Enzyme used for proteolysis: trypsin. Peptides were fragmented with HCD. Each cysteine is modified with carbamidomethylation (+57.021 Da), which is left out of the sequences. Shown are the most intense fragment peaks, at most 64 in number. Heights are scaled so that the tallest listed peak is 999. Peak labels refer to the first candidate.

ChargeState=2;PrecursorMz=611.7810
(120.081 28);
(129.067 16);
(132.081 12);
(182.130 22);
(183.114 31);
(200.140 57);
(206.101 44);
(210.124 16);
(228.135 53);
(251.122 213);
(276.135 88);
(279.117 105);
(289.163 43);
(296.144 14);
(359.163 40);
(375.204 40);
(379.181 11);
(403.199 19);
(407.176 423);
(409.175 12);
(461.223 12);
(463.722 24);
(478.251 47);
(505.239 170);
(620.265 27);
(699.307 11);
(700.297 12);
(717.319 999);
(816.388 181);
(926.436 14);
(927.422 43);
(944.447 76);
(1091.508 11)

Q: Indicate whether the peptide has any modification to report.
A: Negative.

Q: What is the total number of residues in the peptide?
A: Residues: 11.

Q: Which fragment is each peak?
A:
mz,ion
120.081,imm(F)
200.140,int. QV-CO
228.135,int. QV
251.122,a2
276.135,int. FQ
279.117,b2
289.163,y3
359.163,y7^2+
375.204,int. FQV
379.181,a3
407.176,b3
463.722,y9-H2O^2+
505.239,y5
620.265,y6
699.307,y7-H2O
700.297,y7-NH3
717.319,y7
816.388,y8
926.436,y9-H2O
927.422,y9-NH3
944.447,y9
1091.508,y10

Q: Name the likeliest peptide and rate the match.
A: MFQVPDSEGGR [confident]

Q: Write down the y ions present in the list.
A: y3, y5, y6, y7, y8, y9 and y10.

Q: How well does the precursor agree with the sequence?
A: Referenced to the computed m/z of 611.7797, the error is +2.1 ppm.

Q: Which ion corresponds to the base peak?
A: The ion observed at m/z 717.319 is y7. It represents the last 7 residues (PDSEGGR), charge 1+.

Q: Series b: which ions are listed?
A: b2 and b3.